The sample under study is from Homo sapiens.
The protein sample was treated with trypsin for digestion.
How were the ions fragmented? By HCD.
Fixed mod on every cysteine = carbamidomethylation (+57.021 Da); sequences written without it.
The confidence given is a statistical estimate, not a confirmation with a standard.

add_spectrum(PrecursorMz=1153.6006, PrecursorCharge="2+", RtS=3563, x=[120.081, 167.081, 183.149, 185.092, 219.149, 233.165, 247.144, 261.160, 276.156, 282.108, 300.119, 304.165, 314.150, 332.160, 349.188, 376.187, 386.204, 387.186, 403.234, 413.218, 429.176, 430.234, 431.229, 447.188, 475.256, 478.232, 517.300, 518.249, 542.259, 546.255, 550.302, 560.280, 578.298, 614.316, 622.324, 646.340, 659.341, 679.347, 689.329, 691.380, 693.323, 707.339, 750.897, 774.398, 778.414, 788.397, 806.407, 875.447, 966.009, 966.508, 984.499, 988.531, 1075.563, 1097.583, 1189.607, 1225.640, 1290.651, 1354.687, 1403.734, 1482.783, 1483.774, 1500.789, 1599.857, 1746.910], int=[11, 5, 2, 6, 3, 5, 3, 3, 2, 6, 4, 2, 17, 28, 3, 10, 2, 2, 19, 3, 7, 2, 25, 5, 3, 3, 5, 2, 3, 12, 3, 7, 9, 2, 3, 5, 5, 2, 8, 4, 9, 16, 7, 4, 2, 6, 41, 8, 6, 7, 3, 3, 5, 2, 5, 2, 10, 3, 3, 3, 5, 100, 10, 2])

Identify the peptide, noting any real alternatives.
- FLDPSFVPITNSLTQELQEK: 99%

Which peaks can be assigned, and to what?
276.156 (y2), 517.300 (y4), 646.340 (y5), 774.398 (y6), 875.447 (y7), 988.531 (y8), 1075.563 (y9), 1189.607 (y10), 1290.651 (y11), 1403.734 (y12), 1500.789 (y13), 750.897 (y13++), 1599.857 (y14), 966.009 (y17++), 261.160 (b2), 376.187 (b3), 707.339 (b6), 806.407 (b7), 386.204 (y3-H2O), 387.186 (y3-NH3), 1482.783 (y13-H2O), 1483.774 (y13-NH3), 542.259 (b5-H2O), 689.329 (b6-H2O), 788.397 (b7-H2O), 233.165 (a2), 679.347 (a6), 778.414 (a7), 167.081 (internal PS-H2O), 185.092 (internal PS), 219.149 (internal FV-CO), 247.144 (internal FV), 282.108 (internal DPS-H2O), 300.119 (internal DPS), 314.150 (internal PSF-H2O), 332.160 (internal PSF), 431.229 (internal PSFV), 447.188 (internal DPSF), 120.081 (immonium F), 966.508 (y17++ isotope)

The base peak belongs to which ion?
The identity of the m/z 1500.789 peak is y13: the last 13 residues (PITNSLTQELQEK), charge 1+.

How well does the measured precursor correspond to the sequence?
Compared with the calculated m/z (1153.5994), the error amounts to +1.1 ppm.

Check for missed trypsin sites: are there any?
Count: 0.

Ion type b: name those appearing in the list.
b2, b3, b6 and b7.